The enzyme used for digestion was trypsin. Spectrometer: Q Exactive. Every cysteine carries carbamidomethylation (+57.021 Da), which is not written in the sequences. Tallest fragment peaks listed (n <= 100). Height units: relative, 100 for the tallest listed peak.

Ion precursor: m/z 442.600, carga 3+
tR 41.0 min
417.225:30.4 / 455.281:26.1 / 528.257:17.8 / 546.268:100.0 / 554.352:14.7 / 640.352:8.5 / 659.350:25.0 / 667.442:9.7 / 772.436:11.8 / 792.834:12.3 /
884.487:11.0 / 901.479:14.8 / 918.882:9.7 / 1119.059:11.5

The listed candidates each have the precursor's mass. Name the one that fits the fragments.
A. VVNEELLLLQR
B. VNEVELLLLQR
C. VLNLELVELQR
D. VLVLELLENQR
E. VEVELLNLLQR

D (VLVLELLENQR). How many b and y ions match? 0 for A, 0 for B, 0 for C, 6 for D and 0 for E.

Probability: 0.99
Fragment annotation: 417.225 (y3) | 546.268 (y4) | 659.350 (y5) | 772.436 (y6) | 901.479 (y7) | 667.442 (b6) | 528.257 (y4-18)